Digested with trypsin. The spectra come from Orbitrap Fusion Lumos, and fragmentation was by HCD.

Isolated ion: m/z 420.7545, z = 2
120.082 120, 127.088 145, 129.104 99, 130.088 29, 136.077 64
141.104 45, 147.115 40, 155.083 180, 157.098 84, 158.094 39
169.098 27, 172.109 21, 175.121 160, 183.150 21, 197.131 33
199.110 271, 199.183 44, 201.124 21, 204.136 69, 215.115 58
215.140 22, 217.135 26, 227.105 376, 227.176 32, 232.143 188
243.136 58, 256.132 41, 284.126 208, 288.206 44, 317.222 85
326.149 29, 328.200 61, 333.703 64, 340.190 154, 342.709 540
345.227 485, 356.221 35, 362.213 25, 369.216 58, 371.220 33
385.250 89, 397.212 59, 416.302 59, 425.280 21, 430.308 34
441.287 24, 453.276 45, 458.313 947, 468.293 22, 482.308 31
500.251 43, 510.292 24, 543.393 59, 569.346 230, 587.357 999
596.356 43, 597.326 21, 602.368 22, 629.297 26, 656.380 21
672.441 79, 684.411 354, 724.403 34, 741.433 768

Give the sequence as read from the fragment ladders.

With a charge of 2+, the precursor at m/z 420.7545 amounts to 839.494 Da as a neutral molecule.

The y series is read from the C-terminus and starts from water plus a proton (19.018):
y1 175.121: +156.103 = R
y2 232.143: +57.022 = G
y3 345.227: +113.084 = L/I
y4 458.313: +113.086 = L/I
y5 587.357: +129.044 = E
y6 684.411: +97.054 = P
y7 741.433: +57.022 = G
What is left from the last y ion to MH+: 99.07 = V

Matched to VGPEILGR, 839.487 Da calc. The mass differences alone cannot distinguish L from I.

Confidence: 0.99
Labelled peaks:
- 127.088: int(GP-CO)
- 129.104: a2
- 155.083: int(GP)
- 157.098: b2
- 158.094: y1-NH3
- 175.121: y1
- 199.110: int(PE-CO)
- 199.183: int(IL-CO)
- 215.115: y2-NH3
- 215.140: int(EI-CO)
- 227.105: int(PE)
- 227.176: int(IL)
- 232.143: y2
- 243.136: int(EI)
- 284.126: int(GPE)
- 328.200: y3-NH3
- 333.703: y6-H2O^2
- 340.190: int(PEI)
- 342.709: y6^2
- 345.227: y3
- 356.221: int(EIL)
- 362.213: y7-H2O^2
- 371.220: y7^2
- 397.212: int(GPEI)
- 441.287: y4-NH3
- 453.276: int(PEIL)
- 458.313: y4
- 569.346: y5-H2O
- 587.357: y5
- 684.411: y6
- 724.403: y7-NH3
- 741.433: y7